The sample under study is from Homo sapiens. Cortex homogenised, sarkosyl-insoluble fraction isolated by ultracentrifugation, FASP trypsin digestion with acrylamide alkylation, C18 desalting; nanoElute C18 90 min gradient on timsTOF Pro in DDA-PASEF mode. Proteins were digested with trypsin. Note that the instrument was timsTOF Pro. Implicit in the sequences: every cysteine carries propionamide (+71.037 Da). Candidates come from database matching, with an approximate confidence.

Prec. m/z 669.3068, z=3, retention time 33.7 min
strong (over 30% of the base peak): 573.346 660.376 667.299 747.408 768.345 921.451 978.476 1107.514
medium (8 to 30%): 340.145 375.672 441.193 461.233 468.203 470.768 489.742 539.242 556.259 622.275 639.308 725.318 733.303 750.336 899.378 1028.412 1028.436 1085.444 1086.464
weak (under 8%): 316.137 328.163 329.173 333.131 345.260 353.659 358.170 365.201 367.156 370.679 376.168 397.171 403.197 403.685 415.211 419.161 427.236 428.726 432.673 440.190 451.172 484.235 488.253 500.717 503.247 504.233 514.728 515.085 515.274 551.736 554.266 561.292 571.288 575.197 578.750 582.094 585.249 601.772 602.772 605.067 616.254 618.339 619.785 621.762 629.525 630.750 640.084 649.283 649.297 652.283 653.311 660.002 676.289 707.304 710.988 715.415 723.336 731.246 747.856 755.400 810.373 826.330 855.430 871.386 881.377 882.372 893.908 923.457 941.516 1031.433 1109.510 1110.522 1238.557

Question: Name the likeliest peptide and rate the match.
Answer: AMHQAQTMEGCSSPMVVK (confidence 99%)

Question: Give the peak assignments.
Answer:
* 747.408 = y7
* 978.476 = y9
* 768.345 = b7
* 667.299 = b6
* 573.346 = y5
* 1107.514 = y10
* 660.376 = y6
* 921.451 = y8
* 899.378 = b8
* 750.336 = b7-H2O
* 539.242 = b5
* 468.203 = b4
* 1085.444 = b10
* 639.308 = a6
* 1028.436 = b9
* 375.672 = b7-H2O++
* 461.233 = y8++
* 441.193 = b8-H2O++
* 340.145 = b3
* 489.742 = y9++
* 556.259 = y15+++
* 619.785 = y11++
* 882.372 = b8-NH3
* 328.163 = internal QAQ
* 881.377 = b8-H2O
* 365.201 = y7-H2O++
* 427.236 = internal PMVV
* 554.266 = y10++
* 451.172 = b4-NH3
* 376.168 = b7-NH3++
* 419.161 = internal TMEG
* 1238.557 = y11
* 649.283 = b6-H2O
* 893.908 = y16-NH3++